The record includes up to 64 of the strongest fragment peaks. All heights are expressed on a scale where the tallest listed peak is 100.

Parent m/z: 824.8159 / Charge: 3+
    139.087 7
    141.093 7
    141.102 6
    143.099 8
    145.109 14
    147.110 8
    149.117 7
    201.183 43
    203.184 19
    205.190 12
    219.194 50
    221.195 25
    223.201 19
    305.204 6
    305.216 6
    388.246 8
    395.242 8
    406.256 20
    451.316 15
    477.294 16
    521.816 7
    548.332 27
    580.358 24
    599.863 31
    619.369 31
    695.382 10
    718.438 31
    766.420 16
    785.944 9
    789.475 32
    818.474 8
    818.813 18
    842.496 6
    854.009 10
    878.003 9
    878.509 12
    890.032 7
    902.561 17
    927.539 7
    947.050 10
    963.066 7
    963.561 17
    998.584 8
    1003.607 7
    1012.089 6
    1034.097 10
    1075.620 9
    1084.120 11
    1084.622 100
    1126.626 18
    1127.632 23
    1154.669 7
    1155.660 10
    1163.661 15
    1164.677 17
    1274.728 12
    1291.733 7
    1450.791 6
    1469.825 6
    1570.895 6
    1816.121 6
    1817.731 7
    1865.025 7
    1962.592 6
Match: [iTRAQ8plex]-TAAAVALTGVDK[iTRAQ8plex]ADEK[iTRAQ8plex] (0.99)
Modifications: an iTRAQ 8-plex tag on the N-terminus, an iTRAQ 8-plex tag on K12 and an iTRAQ 8-plex tag on K16
Formula: C87[13C]21H186N27[15N]3O34
Calculated monoisotopic mass: 2471.4363 Da
Precursor mass error: -4.2 ppm
Matched intensity: 43%
Bonds covered: 13 of 15
Precursor neutral mass: 2471.426 Da
Residues the ladder does not order: G9-D11
Labelled peaks:
  789.475 b6
  619.369 b4
  599.863 y5++
  718.438 b5
  548.332 b3
  580.358 y2
  406.256 b1
  818.813 p-H2O+++
  902.561 b7
  766.420 y4
  477.294 b2
  451.316 y1
  878.509 y11++ isotope
  1274.728 b11
  854.009 b12++
  1034.097 y15++
  947.050 b14++
  695.382 y3
  878.003 y11++
  785.944 y9++
  998.584 y14++
  1003.607 b8
  927.539 y12++
  963.066 y13++
  1469.825 y8
  842.496 y10++
  1570.895 y9
  305.216 whole tag

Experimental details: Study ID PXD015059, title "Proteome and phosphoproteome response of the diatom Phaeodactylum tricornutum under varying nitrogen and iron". This sample is of Phaeodactylum tricornutum origin. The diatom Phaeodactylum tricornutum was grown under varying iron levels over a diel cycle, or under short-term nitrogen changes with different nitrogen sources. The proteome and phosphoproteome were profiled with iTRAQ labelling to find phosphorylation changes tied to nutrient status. Experimental condition: material: cells; fraction: fraction 1. Measurements were performed with LTQ Orbitrap Velos as the instrument.